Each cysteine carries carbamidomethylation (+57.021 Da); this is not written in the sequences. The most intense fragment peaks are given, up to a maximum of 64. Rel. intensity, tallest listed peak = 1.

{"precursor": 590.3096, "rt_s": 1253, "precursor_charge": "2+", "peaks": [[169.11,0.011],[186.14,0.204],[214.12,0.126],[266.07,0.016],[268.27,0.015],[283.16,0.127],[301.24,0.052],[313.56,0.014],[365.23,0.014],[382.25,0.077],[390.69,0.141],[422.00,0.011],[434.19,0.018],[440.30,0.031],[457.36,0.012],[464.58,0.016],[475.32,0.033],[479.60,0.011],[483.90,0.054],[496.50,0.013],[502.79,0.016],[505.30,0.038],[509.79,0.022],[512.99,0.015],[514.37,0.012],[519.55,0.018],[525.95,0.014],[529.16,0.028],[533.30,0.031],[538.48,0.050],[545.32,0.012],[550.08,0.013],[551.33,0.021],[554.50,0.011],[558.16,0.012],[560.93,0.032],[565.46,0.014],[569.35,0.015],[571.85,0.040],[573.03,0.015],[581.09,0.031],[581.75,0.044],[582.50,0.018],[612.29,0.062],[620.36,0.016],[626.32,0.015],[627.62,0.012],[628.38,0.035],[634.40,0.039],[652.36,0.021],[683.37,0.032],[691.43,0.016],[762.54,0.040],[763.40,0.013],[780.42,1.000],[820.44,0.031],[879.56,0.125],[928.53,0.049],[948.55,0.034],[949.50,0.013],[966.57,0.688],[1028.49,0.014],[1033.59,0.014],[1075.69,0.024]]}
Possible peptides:
1. NVSVPAHQAEK, probability 0.99
Matched intensity: 75%
Precursor neutral mass: 1178.605 Da
Marked peaks:
y4: 475.32
y5: 612.29
y6: 683.37
y7: 780.42
y7++: 390.69
y8: 879.56
y8++: 440.30
y9: 966.57
y9++: 483.90
y10++: 533.30
b2: 214.12
b3: 301.24
y7-H2O: 762.54
y9-H2O: 948.55
b3-H2O: 283.16
b4-H2O: 382.25
b6-NH3: 551.33
a2: 186.14

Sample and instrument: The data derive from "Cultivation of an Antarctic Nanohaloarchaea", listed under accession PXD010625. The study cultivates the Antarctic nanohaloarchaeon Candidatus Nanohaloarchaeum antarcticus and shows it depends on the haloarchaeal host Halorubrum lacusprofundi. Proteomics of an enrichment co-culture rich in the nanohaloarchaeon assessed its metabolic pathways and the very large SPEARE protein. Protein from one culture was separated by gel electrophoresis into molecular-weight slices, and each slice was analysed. Experimental condition: run type: fraction series; organism: Candidatus Nanohaloarchaeum antarcticus with Halorubrum lacusprofundi (enrichment co-culture); material: cells (whole cell protein extract); extract: SDS-PAGE gel slice, in-gel trypsin digest; fraction: gel slice 95-175 kDa. The protease used was trypsin. Run on Orbitrap Fusion Lumos. Fragment tolerance: 0.5 m/z.